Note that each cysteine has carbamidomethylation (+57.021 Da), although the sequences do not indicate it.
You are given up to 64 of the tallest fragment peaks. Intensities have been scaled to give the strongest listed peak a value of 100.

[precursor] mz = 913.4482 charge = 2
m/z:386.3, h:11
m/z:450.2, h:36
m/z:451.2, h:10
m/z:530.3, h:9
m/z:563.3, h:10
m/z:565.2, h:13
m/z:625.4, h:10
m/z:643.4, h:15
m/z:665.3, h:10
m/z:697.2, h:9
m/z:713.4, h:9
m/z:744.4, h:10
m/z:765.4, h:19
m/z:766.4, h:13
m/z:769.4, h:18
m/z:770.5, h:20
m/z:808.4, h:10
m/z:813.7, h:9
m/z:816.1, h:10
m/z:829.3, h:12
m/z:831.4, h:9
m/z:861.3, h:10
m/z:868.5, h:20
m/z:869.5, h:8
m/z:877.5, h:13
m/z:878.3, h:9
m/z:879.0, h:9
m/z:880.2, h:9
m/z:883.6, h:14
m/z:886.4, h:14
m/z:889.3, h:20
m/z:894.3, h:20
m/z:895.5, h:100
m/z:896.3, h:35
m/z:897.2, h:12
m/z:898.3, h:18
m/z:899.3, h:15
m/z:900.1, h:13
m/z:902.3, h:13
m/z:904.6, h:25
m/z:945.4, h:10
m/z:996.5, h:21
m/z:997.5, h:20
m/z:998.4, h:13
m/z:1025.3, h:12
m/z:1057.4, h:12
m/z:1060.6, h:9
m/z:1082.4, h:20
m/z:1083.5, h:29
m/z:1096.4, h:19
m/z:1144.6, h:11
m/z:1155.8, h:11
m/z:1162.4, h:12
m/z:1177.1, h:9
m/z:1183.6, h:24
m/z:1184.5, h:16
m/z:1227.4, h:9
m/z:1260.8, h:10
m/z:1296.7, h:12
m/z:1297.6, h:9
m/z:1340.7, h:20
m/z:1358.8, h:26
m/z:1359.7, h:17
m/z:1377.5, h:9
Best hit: ADTEILTSTETTIM[Oxidation]QR
ID confidence: near certain, 99%
Next best: -
Elemental formula: C74H128N20O31S
Calculated mass: 1824.8775 Da
Mass error: +2.4 ppm
Matched intensity: 28%
Bond coverage: 9 of 15
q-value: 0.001
Protein match: Amine oxidase domain-containing protein (KP509_30G068700, A0A8T2R5S4)
Position in protein: 225-240
Residues the ladder does not order: A1-I5, M14-R16
Assignments:
y3+ 450.2
y4+ 563.3
y6+ 765.4
y7+ 894.3
y9+ 1082.4
y10+ 1183.6
y11+ 1296.7
b5+ 530.3
b6+ 643.4
b7+ 744.4
b8+ 831.4
b11+ 1162.4
b6-H2O+ 625.4
b11-H2O+ 1144.6
parent-H2O++ 904.6
y3+ isotope 451.2
y10+ isotope 1184.5
y11+ isotope 1297.6

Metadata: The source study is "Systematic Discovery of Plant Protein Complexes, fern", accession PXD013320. Taxon: Ceratopteris richardii. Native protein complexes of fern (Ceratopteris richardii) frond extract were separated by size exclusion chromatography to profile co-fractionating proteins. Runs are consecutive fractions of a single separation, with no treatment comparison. Experimental condition: run type: fraction series; material: frond extract; extract: native extract, size exclusion chromatography. Digestion of the proteins employed trypsin. MS used: Orbitrap Fusion. Low-resolution MS/MS; allow 0.5 m/z on fragment masses.